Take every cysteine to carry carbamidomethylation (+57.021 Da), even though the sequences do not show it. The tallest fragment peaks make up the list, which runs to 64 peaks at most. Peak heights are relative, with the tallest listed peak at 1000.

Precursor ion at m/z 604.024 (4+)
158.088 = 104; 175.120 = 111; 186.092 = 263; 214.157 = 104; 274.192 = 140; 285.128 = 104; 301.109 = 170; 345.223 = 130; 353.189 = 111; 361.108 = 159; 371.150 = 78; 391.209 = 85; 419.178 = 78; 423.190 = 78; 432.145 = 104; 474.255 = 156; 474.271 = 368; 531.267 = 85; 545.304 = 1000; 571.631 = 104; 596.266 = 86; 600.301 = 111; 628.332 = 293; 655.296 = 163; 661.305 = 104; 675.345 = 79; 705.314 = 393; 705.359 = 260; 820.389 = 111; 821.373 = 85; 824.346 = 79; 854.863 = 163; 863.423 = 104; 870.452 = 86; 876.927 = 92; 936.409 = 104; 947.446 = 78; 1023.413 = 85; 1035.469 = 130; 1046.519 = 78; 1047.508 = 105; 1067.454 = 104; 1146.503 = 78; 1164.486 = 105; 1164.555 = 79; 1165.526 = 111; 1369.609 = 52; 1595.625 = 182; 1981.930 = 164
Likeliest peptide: NADMPNEMQQHAVEICAEAVR [0.99]
Mods: only the fixed ones
Formula: C97H157N31O35S3
Explained intensity: 40%
Cleavages seen: 11 of 20
Organism: Fasciola hepatica
Observed mass: 2412.067 Da
Annotated peaks: y1 = 175.120, y2 = 274.192, b3 = 301.109, y3 = 345.223, b4 = 432.145, y4 = 474.271, y5 = 545.304, y17+++ = 661.305, b15++ = 854.863, y15-H2O++ = 876.927, y8 = 947.446, y9 = 1046.519, b14 = 1595.625, y17 = 1981.930

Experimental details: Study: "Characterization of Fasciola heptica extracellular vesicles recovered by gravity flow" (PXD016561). The analysed material came from Fasciola hepatica. The peptides result from digestion with trypsin.